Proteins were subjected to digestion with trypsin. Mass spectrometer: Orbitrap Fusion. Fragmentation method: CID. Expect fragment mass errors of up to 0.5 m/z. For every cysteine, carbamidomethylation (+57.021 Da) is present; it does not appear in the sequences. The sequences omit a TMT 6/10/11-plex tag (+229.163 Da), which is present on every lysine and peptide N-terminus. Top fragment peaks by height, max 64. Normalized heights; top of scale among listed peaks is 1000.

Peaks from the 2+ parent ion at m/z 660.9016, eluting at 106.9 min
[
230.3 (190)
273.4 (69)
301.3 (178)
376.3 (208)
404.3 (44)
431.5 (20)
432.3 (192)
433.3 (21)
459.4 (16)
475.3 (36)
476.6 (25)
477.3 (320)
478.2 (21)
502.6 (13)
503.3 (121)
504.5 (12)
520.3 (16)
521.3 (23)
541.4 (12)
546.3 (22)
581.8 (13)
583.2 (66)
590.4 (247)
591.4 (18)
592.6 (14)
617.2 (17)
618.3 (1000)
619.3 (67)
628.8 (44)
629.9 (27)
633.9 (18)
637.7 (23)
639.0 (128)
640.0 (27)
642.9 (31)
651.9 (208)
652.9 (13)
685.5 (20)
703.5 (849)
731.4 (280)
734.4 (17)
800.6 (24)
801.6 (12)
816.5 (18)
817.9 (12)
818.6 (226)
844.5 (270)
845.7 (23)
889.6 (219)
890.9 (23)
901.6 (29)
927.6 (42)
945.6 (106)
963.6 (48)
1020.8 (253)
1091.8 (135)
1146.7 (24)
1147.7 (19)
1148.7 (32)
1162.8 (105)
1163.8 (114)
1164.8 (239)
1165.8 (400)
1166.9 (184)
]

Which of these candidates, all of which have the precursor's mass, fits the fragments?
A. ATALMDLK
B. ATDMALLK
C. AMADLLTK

(C)
Matching the b and y ions to the spectrum gives 4 for A, 4 for B and 14 for C.

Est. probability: 99%
Identified fragments: [(376.3, "y1+"), (477.3, "y2+"), (590.4, "y3+"), (703.5, "y4+"), (818.6, "y5+"), (889.6, "y6+"), (1020.8, "y7+"), (301.3, "b1+"), (432.3, "b2+"), (503.3, "b3+"), (618.3, "b4+"), (731.4, "b5+"), (844.5, "b6+"), (945.6, "b7+"), (685.5, "y4-H2O+"), (800.6, "y5-H2O+"), (927.6, "b7-H2O+"), (273.4, "a1+"), (404.3, "a2+"), (475.3, "a3+"), (651.9, "p-H2O++"), (433.3, "b2+ M+1"), (478.2, "y2+ M+1"), (591.4, "y3+ M+1"), (619.3, "b4+ M+1")]